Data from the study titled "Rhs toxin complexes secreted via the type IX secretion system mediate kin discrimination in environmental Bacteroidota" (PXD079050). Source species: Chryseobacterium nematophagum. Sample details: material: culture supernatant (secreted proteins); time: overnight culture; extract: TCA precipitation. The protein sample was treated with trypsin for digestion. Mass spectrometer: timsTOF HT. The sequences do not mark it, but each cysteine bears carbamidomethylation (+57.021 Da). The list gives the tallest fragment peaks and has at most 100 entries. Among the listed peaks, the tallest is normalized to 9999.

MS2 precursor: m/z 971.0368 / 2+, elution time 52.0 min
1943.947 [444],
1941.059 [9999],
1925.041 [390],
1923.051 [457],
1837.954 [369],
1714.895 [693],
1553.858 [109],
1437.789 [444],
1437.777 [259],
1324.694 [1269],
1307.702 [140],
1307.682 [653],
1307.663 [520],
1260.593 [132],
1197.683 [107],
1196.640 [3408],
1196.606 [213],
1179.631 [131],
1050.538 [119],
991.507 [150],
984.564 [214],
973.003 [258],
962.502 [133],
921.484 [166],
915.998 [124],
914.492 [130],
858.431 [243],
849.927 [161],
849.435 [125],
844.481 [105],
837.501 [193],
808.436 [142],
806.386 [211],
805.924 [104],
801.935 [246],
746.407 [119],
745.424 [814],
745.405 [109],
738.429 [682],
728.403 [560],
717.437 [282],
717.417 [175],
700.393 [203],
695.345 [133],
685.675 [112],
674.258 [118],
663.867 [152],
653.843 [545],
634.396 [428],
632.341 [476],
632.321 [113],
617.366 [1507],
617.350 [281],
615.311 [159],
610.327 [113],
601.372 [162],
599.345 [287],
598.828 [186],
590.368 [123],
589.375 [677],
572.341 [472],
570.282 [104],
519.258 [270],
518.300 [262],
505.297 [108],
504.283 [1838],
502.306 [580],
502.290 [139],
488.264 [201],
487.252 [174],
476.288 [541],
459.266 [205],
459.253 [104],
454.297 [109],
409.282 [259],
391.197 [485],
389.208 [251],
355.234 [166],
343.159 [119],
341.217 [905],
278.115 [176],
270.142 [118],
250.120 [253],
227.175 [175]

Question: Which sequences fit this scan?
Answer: LLNYIQPDFVHVLANGK (prob. 99%)

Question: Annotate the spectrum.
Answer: 1941.06 p; 1196.64 y11; 504.28 b4; 617.37 b5; 1324.69 y12; 341.22 b3; 745.42 b6; 1714.90 y15; 738.43 y7; 589.38 a5; 1307.68 y12-NH3; 502.31 y5; 728.40 b6-NH3; 653.84 y12-H2O++; 476.29 a4; 391.20 int LNY; 1437.79 y13; 599.35 b5-H2O; 519.26 int NYIQ; 250.12 int NY-CO; 389.21 y4; 984.56 y9; 837.50 y8; 598.83 y11++; 278.12 int NY; 227.18 b2; 487.25 b4-NH3; 601.37 y6; 962.50 p-NH3++; 1179.63 y11-NH3; 914.49 y16++; 849.44 y15-NH3++

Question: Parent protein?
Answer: Fe-S cluster assembly ATPase SufC (sufC, A0A3M7TCE6), residues 208 to 224.

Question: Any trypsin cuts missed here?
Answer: Zero missed sites.